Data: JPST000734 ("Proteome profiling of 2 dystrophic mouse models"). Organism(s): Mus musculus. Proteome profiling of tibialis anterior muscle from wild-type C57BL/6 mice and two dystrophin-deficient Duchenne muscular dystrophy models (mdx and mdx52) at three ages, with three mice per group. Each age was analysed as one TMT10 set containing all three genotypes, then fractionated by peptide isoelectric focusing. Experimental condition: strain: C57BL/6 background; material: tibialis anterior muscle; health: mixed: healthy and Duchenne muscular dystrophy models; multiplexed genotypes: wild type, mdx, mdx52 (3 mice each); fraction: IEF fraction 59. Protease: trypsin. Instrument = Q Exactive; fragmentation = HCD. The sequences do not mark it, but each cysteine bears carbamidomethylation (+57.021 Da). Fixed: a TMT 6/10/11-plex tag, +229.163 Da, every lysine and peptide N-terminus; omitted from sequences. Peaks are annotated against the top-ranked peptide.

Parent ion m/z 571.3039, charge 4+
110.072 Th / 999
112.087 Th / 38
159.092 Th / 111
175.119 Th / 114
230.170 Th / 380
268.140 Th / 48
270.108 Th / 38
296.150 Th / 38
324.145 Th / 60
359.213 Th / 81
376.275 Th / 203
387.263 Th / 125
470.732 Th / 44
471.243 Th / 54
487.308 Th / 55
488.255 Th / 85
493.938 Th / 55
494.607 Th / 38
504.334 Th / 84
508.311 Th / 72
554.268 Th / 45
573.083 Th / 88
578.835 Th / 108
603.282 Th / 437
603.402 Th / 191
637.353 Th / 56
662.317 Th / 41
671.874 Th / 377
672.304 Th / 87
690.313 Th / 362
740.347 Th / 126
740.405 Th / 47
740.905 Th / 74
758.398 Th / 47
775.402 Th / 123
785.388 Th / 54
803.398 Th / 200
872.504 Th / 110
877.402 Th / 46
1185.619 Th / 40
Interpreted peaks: 376.275 (y1); 504.334 (y2); 603.402 (y3); 872.504 (y6); 578.835 (y8 2+); 671.874 (y9 2+); 740.405 (y10 2+); 493.938 (y10 3+); 359.213 (b1); 488.255 (b2); 603.282 (b3); 690.313 (b4); 803.398 (b5); 470.732 (b6 2+); 487.308 (y2-NH3); 672.304 (b4-H2O); 785.388 (b5-H2O); 662.317 (a4); 775.402 (a5); 270.108 (internal-PGD); 296.150 (internal-HW-CO); 324.145 (internal-HW); 471.243 (internal-WQR); 110.072 (imm H); 112.087 (imm R-NH3); 159.092 (imm W); 230.170 (cleaved tag); 740.905 (y10 2+ 13C)
Putative peptide: EEDSLHWQRPGDVQK
How sure: secure, 99%
PTMs: only the fixed ones | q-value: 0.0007 | Protein match: Pregnancy zone protein (Pzp, Q61838) | Residues: 1189-1203 | Protein's organism: Mus musculus | Precursor neutral mass: 2281.186 Da | Residues whose order the peaks leave open: Q8-R9, P10-D12